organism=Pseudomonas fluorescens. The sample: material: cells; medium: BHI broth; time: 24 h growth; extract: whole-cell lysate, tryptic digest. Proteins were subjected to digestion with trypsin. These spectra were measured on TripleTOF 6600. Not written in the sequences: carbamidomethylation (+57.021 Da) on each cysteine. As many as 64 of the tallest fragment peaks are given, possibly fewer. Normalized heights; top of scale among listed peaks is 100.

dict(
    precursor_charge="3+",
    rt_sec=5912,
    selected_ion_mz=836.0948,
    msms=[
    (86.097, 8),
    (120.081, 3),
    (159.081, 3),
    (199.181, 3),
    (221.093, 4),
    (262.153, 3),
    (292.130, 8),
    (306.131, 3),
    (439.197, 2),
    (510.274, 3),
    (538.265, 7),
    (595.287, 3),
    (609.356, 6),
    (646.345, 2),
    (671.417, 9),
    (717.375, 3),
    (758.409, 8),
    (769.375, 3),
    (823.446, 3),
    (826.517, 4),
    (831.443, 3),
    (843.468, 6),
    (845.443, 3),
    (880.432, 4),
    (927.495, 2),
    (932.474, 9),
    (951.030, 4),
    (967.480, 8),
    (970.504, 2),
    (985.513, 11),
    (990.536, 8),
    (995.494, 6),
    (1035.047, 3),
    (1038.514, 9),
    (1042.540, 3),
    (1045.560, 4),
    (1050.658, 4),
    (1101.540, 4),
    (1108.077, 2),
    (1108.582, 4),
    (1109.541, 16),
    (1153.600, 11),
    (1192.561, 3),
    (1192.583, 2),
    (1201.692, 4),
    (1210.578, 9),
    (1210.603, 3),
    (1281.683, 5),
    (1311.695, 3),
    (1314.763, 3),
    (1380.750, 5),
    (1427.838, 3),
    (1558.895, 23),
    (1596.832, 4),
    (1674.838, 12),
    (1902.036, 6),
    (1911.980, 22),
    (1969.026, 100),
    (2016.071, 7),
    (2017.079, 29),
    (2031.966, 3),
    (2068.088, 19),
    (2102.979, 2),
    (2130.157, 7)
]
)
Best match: GYAFVGPAFTDVKYFGDGVGIAVR, 99%
Modified residues: none
Precursor error: -2.7 ppm
Explained intensity: 49%
Backbone bonds with an ion: 12 of 23
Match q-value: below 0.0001
Identified fragments: 86.097 is imm(L/I), 120.081 is imm(F), 221.093 is b2, 292.130 is b3, 439.197 is b4, 510.274 is a5, 538.265 is b5, 595.287 is b6, 671.417 is y7, 843.468 is y9, 990.536 is y10, 1108.077 is y21++, 1108.582 is y21++ 13C, 1153.600 is y11, 1281.683 is y12, 1380.750 is y13, 1596.832 is y15, 1911.980 is y18, 1969.026 is y19, 2031.966 is b20-NH3, 2068.088 is y20